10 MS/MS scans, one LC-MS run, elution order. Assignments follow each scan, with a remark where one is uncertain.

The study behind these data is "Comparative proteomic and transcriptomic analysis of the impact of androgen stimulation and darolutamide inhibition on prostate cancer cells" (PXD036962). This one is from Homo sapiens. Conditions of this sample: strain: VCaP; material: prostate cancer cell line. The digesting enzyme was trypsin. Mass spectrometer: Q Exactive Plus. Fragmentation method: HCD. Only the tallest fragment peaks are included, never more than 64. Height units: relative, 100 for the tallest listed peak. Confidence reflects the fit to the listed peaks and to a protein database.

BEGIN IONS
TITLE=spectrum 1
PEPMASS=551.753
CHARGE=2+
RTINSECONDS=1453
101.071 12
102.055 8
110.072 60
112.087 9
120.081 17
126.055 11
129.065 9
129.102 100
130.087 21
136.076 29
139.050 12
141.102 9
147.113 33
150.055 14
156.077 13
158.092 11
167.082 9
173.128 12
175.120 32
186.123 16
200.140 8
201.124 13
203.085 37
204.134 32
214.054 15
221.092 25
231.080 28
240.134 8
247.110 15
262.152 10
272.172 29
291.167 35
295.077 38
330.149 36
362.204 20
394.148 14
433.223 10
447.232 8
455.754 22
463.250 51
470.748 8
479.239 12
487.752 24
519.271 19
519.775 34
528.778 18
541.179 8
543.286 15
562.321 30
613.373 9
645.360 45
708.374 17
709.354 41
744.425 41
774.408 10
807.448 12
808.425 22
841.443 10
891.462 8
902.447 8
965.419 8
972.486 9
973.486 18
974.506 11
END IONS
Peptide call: M(+31.99)MVM(+15.99)VTASGK (50%); or MM(+31.99)VM(+15.99)VTASGK (40%)
From protein: ER membrane protein complex subunit 1 (EMC1, Q8N766)
Species: Homo sapiens
Marked peaks (top candidate): 147.113 = y1; 204.134 = y2; 291.167 = y3; 362.204 = y4; 463.250 = y5; 562.321 = y6; 709.354 = y7; 808.425 = y8; 295.077 = b2; 394.148 = b3; 541.179 = b4; 129.102 = y1-18; 130.087 = y1-17; 186.123 = y2-18; 645.360 = y7-64; 744.425 = y8-64

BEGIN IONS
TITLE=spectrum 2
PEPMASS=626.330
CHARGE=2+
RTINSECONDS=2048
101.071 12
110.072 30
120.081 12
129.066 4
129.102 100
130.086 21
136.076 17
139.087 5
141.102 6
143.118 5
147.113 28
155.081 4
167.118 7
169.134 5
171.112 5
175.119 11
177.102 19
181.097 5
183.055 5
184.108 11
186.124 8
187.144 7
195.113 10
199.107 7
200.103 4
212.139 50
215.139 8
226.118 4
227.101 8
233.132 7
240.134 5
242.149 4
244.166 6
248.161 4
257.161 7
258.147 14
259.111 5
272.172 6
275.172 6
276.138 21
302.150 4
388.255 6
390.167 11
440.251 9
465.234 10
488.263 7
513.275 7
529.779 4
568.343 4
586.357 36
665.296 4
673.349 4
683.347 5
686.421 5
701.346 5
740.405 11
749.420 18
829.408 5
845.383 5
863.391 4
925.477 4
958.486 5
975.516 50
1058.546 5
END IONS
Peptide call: KM(+15.99)PEYPTLQK picked at isotope +1 (99%)
Modified residues: oxidation on M2
Matched intensity: 59%
Bonds covered: 6 of 9
From protein: Cyclin-dependent kinase 19 (CDK19, Q9BWU1)
Species: Homo sapiens
Order not fixed by the main ion series: K1-M2, P3-E4, P6-T7
Marked peaks: 147.113 = y1; 275.172 = y2; 388.255 = y3; 586.357 = y5; 749.420 = y6; 975.516 = y8; 488.263 = y8(2+); 276.138 = b2; 665.296 = b5; 863.391 = b7; 129.102 = y1-18; 130.086 = y1-17; 257.161 = y2-18; 258.147 = y2-17; 568.343 = y5-18; 212.139 = b2-64; 259.111 = b2-17; 845.383 = b7-18; 390.167 = PEY internal; 440.251 = PTLQ internal; 101.071 = immonium Q; 136.076 = immonium Y

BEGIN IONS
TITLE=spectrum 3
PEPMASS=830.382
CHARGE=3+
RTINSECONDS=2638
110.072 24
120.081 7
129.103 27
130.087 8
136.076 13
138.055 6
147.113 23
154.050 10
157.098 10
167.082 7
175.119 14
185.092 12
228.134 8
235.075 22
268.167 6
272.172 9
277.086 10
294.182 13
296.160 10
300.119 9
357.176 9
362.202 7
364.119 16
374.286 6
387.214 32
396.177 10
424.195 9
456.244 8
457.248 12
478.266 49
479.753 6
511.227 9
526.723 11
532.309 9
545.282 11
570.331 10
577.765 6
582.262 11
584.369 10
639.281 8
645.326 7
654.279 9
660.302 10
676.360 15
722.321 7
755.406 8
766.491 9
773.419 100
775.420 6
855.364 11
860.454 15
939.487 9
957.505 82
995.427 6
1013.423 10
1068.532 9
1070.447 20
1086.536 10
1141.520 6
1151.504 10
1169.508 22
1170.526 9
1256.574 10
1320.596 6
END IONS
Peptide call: GQTHSAGTN(+0.98)GTGVSM(+15.99)EPSPPTPSFK (98%)
Modified residues: deamidation on N9 and oxidation on M15
Matched intensity: 73%
Bonds covered: 16 of 24
From protein: Spermatogenesis-associated serine-rich protein 2 (SPATS2, Q86XZ4)
Species: Homo sapiens
Order not fixed by the main ion series: G1-H4, T8-N9, G10-T11, S14-M15, P20-T21, P22-S23
Marked peaks: 147.113 = y1; 294.182 = y2; 478.266 = y4; 676.360 = y6; 773.419 = y7; 387.214 = y7(2+); 860.454 = y8; 957.505 = y9; 1086.536 = y10; 1320.596 = y12; 424.195 = b4; 511.227 = b5; 582.262 = b6; 639.281 = b7; 855.364 = b9; 1013.423 = b11; 1070.447 = b12; 1169.508 = b13; 129.103 = y1-18; 130.087 = y1-17; 755.406 = y7-18; 939.487 = y9-18; 1068.532 = y10-18; 722.321 = b8-18; 995.427 = b11-18; 526.723 = b12-18(2+); 1151.504 = b13-18; 1141.520 = a13; 157.098 = GV internal; 167.082 = PS-18 internal; 185.092 = PS internal; 235.075 = SM(+15.99) internal; 277.086 = M(+15.99)E internal; 296.160 = PPT internal; 364.119 = SM(+15.99)E internal; 110.072 = immonium H; 120.081 = immonium F

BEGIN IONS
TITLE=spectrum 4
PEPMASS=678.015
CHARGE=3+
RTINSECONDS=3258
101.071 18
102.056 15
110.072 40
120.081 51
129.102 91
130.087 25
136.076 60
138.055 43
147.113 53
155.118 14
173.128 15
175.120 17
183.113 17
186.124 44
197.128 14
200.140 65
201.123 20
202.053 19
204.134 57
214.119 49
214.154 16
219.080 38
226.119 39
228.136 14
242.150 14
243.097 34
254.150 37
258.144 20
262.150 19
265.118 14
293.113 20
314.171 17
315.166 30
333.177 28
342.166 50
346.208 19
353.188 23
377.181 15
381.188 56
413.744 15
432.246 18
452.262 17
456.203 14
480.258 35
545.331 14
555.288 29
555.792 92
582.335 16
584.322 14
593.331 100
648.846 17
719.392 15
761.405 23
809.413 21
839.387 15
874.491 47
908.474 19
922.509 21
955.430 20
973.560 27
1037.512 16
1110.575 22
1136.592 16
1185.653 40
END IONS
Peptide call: (+27.99)-DVVNVYEPQLQHHVAQK (85%)
Modified residues: formylation on the N-terminus
Matched intensity: 36%
Bonds covered: 9 of 16
From protein: UDP-N-acetylhexosamine pyrophosphorylase (UAP1, Q16222)
Species: Homo sapiens
Order not fixed by the main ion series: D1-V2, Y6-E7, P8-Q11, H13-V14, A15-Q16
Marked peaks: 147.113 = y1; 346.208 = y3; 582.335 = y5; 719.392 = y6; 1185.653 = y10; 593.331 = y10(2+); 243.097 = b2; 342.166 = b3; 456.203 = b4; 555.288 = b5; 129.102 = y1-18; 130.087 = y1-17; 258.144 = y2-17; 648.846 = y11-18(2+); 314.171 = a3; 377.181 = NVY internal; 101.071 = immonium Q; 102.056 = immonium E; 110.072 = immonium H; 136.076 = immonium Y

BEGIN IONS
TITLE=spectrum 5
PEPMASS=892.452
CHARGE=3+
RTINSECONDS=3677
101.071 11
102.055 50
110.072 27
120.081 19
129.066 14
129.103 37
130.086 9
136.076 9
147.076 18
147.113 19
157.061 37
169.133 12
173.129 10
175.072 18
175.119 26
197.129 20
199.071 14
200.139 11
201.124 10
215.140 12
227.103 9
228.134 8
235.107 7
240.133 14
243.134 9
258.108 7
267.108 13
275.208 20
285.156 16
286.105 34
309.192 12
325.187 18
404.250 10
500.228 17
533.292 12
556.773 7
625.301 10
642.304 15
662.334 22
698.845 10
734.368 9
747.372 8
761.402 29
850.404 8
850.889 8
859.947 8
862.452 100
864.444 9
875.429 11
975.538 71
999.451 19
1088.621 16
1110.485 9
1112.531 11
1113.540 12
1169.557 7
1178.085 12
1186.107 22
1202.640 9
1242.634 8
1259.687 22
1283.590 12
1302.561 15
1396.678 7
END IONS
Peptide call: SSEPVQYHSSAELGNLLTVEEEKK picked at isotope +1 (99%)
Modified residues: none
Matched intensity: 70%
Bonds covered: 14 of 23
From protein: Ral GTPase-activating protein subunit alpha-2 (RALGAPA2, Q2PPJ7)
Species: Homo sapiens
Order not fixed by the main ion series: P4-V5, Q6-E12, G14-N15
Marked peaks: 147.113 = y1; 275.208 = y2; 404.250 = y3; 533.292 = y4; 662.334 = y5; 761.402 = y6; 862.452 = y7; 975.538 = y8; 1088.621 = y9; 1259.687 = y11; 1186.107 = y21(2+); 175.072 = b2; 500.228 = b5; 1302.561 = b12; 850.404 = b16(2+); 129.103 = y1-18; 130.086 = y1-17; 157.061 = b2-18; 286.105 = b3-18; 147.076 = a2; 169.133 = PV-28 internal; 173.129 = TV-28 internal; 197.129 = PV internal; 200.139 = VQ-28 internal; 201.124 = TV internal; 215.140 = LT internal; 227.103 = EP internal; 228.134 = VQ internal; 243.134 = EL internal; 285.156 = LGN internal; 325.187 = PVQ internal; 101.071 = immonium Q; 102.055 = immonium E; 110.072 = immonium H; 136.076 = immonium Y

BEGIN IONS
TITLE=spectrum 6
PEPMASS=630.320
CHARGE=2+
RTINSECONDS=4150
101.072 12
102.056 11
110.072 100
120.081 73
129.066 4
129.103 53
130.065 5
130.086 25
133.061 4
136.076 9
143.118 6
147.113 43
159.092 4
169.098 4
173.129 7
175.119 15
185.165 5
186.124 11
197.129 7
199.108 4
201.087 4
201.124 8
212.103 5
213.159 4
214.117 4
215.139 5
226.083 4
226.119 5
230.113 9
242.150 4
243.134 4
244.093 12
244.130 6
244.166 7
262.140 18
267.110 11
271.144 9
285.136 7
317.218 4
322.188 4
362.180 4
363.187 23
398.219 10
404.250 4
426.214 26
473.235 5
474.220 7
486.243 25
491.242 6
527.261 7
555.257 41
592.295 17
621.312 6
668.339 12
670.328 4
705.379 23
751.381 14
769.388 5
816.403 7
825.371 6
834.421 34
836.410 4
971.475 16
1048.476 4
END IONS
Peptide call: (+27.99)-IFHELTQTDK (90%)
Modified residues: formylation on the N-terminus
Matched intensity: 80%
Bonds covered: 8 of 9
From protein: C-1-tetrahydrofolate synthase, cytoplasmic (MTHFD1, P11586)
Species: Homo sapiens
Order not fixed by the main ion series: I1-F2
Marked peaks: 147.113 = y1; 262.140 = y2; 363.187 = y3; 491.242 = y4; 592.295 = y5; 705.379 = y6; 834.421 = y7; 971.475 = y8; 486.243 = y8(2+); 426.214 = b3; 555.257 = b4; 668.339 = b5; 769.388 = b6; 129.103 = y1-18; 130.086 = y1-17; 244.130 = y2-18; 473.235 = y4-18; 474.220 = y4-17; 816.403 = y7-18; 271.144 = b2-18; 751.381 = b6-18; 398.219 = a3; 527.261 = a4; 621.312 = prec-18(2+); 197.129 = LT-18 internal; 212.103 = TQ-18 internal; 215.139 = LT internal; 230.113 = TQ internal; 243.134 = EL internal; 267.110 = HE internal; 285.136 = FH internal; 101.072 = immonium Q; 102.056 = immonium E; 110.072 = immonium H; 120.081 = immonium F

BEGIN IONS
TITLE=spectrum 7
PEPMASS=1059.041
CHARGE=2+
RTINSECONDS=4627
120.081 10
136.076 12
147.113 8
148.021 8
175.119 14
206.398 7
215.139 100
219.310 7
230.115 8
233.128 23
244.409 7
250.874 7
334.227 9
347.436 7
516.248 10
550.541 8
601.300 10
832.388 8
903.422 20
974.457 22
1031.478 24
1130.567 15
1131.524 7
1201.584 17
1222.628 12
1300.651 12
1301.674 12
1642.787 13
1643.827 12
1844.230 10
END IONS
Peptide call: AIEHAD(-18.01)GGVAAGVAVLDNPYPV (30%); or AIE(-18.01)HADGGVAAGVAVLDNPYPV (5%)
Marked peaks (top candidate): 215.139 = y2; 832.388 = b9; 903.422 = b10; 974.457 = b11; 1031.478 = b12; 516.248 = b12(2+); 1201.584 = b14; 601.300 = b14(2+); 1300.651 = b15; 1642.787 = b18; 136.076 = immonium Y

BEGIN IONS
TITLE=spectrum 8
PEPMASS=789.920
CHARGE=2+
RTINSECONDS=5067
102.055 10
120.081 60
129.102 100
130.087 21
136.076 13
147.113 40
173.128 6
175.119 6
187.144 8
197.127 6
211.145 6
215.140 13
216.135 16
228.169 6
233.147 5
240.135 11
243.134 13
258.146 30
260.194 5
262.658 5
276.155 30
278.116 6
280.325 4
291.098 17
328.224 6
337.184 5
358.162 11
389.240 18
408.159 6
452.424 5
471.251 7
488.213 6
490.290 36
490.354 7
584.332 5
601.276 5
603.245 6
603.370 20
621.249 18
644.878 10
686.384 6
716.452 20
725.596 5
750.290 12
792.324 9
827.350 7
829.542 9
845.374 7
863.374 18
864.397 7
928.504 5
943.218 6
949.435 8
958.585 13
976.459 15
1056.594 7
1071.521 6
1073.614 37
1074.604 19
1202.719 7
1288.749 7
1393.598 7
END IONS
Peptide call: (+27.99)-FDSKDEILLTLEK (90%)
Modified residues: formylation on the N-terminus
Matched intensity: 77%
Bonds covered: 10 of 12
From protein: Mitochondrial-processing peptidase subunit alpha (PMPCA, Q10713)
Species: Homo sapiens
Order not fixed by the main ion series: F1-D2, S3-K4
Marked peaks: 147.113 = y1; 276.155 = y2; 389.240 = y3; 490.290 = y4; 603.370 = y5; 716.452 = y6; 829.542 = y7; 958.585 = y8; 1073.614 = y9; 1288.749 = y11; 644.878 = y11(2+); 291.098 = b2; 621.249 = b5; 750.290 = b6; 863.374 = b7; 976.459 = b8; 129.102 = y1-18; 130.087 = y1-17; 258.146 = y2-18; 1056.594 = y9-17; 488.213 = b4-18; 603.245 = b5-18; 845.374 = b7-18; 1071.521 = b9-18; 187.144 = LT-28 internal; 197.127 = LT-18 internal; 215.140 = LT internal; 216.135 = SK internal; 243.134 = EI internal; 328.224 = LLT internal; 358.162 = DEI internal; 102.055 = immonium E; 120.081 = immonium F

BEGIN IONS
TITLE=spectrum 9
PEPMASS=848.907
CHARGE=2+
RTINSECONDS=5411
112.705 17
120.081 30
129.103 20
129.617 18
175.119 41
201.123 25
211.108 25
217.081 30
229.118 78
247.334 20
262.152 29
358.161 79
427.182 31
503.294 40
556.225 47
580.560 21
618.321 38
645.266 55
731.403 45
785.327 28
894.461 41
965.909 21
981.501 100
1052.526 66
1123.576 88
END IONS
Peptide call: (+27.99)-TVESEAASYLDQISR (90%)
Modified residues: formylation on the N-terminus
Matched intensity: 86%
Bonds covered: 11 of 14
From protein: Proteasome activator complex subunit 3 (PSME3, P61289)
Species: Homo sapiens
Order not fixed by the main ion series: T1-V2, S4-E5, Q12-I13
Marked peaks: 175.119 = y1; 262.152 = y2; 503.294 = y4; 618.321 = y5; 731.403 = y6; 894.461 = y7; 981.501 = y8; 1052.526 = y9; 1123.576 = y10; 229.118 = b2; 358.161 = b3; 645.266 = b6; 211.108 = b2-18; 427.182 = b4-18; 556.225 = b5-18; 785.327 = b8-18; 201.123 = a2; 217.081 = ES internal

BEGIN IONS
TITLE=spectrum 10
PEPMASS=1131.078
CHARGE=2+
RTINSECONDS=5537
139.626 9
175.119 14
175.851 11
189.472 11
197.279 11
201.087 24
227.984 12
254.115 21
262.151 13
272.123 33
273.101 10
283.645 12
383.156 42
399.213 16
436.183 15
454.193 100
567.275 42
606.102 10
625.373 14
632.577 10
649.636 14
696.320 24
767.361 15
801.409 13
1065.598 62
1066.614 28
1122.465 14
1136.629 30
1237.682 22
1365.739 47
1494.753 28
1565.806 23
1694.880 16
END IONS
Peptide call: EAAE(-18.01)AIEAEGATAPLTELLHSR (80%)
Marked peaks: 175.119 = y1; 262.151 = y2; 399.213 = y3; 625.373 = y5; 1065.598 = y9; 1136.629 = y10; 1237.682 = y11; 1365.739 = y13; 1565.806 = y15; 1694.880 = y16; 201.087 = b2; 272.123 = b3; 383.156 = b4; 454.193 = b5; 567.275 = b6; 696.320 = b7; 767.361 = b8; 254.115 = b3-18; 436.183 = b5-18